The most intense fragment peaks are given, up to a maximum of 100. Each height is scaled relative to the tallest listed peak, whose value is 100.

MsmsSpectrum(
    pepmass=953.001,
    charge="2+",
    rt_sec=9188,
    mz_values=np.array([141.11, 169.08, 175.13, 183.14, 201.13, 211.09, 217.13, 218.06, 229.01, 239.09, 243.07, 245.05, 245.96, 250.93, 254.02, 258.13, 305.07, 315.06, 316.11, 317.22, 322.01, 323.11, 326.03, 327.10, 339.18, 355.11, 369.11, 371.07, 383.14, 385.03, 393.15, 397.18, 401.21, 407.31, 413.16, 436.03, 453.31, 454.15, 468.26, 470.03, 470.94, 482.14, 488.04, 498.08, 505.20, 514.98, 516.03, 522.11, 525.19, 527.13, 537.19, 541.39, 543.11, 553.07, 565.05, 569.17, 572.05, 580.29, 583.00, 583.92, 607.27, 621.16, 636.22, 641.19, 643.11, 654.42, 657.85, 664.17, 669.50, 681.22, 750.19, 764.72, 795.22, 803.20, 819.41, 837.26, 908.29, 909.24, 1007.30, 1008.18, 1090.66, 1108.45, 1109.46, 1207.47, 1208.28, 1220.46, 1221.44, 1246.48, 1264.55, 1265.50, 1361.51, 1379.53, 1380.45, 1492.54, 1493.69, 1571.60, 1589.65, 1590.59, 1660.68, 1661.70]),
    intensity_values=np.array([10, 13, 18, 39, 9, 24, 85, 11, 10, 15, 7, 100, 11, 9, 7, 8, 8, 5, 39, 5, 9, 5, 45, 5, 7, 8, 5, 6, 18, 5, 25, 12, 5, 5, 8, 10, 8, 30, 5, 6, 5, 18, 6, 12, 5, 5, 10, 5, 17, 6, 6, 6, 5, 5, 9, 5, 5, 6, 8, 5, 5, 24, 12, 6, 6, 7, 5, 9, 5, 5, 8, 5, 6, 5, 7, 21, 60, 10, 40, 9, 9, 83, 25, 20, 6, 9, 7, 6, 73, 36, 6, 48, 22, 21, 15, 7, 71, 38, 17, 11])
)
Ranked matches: {"PFAPLDGVTVASEVEAFR": 0.99}
Modified residues: none; Chemical formula: C87H133N21O27; Monoisotopic mass: 1903.9680 Da; Share of listed intensity explained: 63%; Bond coverage: 16 of 17; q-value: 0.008; Protein match: Putative major head protein (ORF122, F1D1E5); Termini: one end was not made by the enzyme; Stretches of unproven order: P1-F2
Identified fragments: y1 at 175.13, a2 at 217.13, b2 at 245.05, y2-NH3 at 305.07, b3 at 316.11, y2 at 322.01, a4 at 385.03, y3 at 393.15, b4 at 413.16, a5 at 498.08, y4 at 522.11, y5 at 621.16, b6 at 641.19, y6 at 750.19, y15^2+ at 795.22, y7 at 837.26, y8 at 908.29, y8 isotope at 909.24, y9 at 1007.30, y9 isotope at 1008.18, y10 at 1108.45, y10 isotope at 1109.46, y11 at 1207.47, y11 isotope at 1208.28, y12-H2O at 1246.48, y12 at 1264.55, y12 isotope at 1265.50, y13-H2O at 1361.51, y13 at 1379.53, y13 isotope at 1380.45, y14 at 1492.54, y14 isotope at 1493.69, y15-H2O at 1571.60, y15 at 1589.65, y15 isotope at 1590.59, y16 at 1660.68, y16 isotope at 1661.70

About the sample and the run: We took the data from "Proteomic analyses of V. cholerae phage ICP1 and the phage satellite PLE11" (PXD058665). The study covers Vibrio cholerae O1 biovar El Tor str. N16961 and Vibrio phage ICP1_2006_E. Conditions of this sample: strain: ICP1_2006_Dha_E deltaCRISPR deltacas2-3; material: purified ICP1 virions; genotype: PLE-negative host; treatment: infection with ICP1_2006_Dha_E deltaCRISPR deltacas2-3 at MOI 2.5. The digestion used trypsin. The spectra come from Orbitrap Fusion Lumos, and fragmentation was by HCD. Low-resolution MS/MS; allow 0.5 m/z on fragment masses.